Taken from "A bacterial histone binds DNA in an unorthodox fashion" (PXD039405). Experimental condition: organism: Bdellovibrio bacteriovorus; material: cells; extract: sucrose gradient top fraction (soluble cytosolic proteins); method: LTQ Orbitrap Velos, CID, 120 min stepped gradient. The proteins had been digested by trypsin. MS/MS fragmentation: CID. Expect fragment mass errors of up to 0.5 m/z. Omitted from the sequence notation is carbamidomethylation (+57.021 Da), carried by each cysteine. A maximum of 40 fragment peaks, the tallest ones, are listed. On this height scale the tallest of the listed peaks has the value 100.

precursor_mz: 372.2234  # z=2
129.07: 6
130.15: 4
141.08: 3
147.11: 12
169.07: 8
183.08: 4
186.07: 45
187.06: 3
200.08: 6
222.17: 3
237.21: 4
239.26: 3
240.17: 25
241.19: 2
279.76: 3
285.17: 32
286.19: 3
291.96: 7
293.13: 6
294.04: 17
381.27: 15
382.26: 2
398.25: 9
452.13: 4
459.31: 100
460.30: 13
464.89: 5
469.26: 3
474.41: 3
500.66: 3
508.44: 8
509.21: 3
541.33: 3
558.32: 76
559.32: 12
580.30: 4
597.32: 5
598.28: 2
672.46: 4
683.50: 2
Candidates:
  ANVIAQK [99%]
PTMs: none; Chemical formula: C32H58N10O10; Calculated monoisotopic mass: 742.4337 Da; Precursor error: -2.0 ppm; Explained intensity: 76%; Cleavages seen: 6 of 6; Precursor neutral mass: 742.432 Da
Explained peaks: 147.11 is y1 | 459.31 is y4 | 558.32 is y5 | 279.76 is y5++ | 672.46 is y6 | 186.07 is b2 | 285.17 is b3 | 398.25 is b4 | 469.26 is b5 | 597.32 is b6 | 129.07 is y1-H2O | 541.33 is y5-NH3 | 169.07 is b2-NH3 | 381.27 is b4-NH3 | 580.30 is b6-NH3 | 382.26 is b4-NH3 isotope | 460.30 is y4 isotope | 559.32 is y5 isotope | 598.28 is b6 isotope